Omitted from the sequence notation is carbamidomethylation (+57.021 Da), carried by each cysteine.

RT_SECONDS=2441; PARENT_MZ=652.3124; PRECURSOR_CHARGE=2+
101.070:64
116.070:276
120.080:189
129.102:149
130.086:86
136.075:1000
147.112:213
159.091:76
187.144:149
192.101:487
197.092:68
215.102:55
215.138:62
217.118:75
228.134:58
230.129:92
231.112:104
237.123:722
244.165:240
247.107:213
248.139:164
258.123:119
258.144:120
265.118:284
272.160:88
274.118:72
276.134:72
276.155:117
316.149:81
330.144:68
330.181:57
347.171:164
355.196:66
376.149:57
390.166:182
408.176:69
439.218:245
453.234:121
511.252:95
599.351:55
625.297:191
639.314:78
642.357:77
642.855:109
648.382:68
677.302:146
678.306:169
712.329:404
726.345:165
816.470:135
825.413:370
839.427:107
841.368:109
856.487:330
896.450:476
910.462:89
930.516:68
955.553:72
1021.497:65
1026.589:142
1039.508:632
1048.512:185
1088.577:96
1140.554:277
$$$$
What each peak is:
y1: 147.11
y2: 276.16
y3: 439.22
y4: 625.30
y5: 712.33
y6: 825.41
y7: 896.45
y8: 1039.51
y9: 1140.55
b2: 265.12
b3: 408.18
y1-H2O: 129.10
y1-NH3: 130.09
y2-H2O: 258.14
y8-H2O: 1021.50
y8-H2O^2: 511.25
b2-H2O: 247.11
b3-H2O: 390.17
a2: 237.12
int(E(me)A-H2O): 197.09
int(E(me)A): 215.10
int(ALS): 272.16
int(SW): 274.12
int(TE(me)A): 316.15
imm. Y: 136.08
imm. W: 159.09
Proposed sequence: YTE(me)ALSWYEK (prob. 90%)
Modified residues: methylation on E3
Calculated monoisotopic mass: 1302.6132 Da
Cleavages seen: 9 of 9
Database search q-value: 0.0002
Measured neutral mass: 1302.610 Da

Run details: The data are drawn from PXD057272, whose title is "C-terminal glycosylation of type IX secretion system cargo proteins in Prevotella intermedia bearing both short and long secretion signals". Material from Prevotella intermedia ATCC 25611 = DSM 20706 was analysed. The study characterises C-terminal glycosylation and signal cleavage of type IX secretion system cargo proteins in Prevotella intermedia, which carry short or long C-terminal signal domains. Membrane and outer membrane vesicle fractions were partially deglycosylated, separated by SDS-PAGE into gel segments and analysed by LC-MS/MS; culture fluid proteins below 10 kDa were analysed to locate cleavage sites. Experimental condition: strain: ATCC 25611; medium: brain-heart infusion and tryptic soy broth with hemin, vitamin K and cysteine; time: 24 h growth. The enzyme used for digestion was trypsin. Run on Orbitrap Fusion Lumos, fragmented with HCD.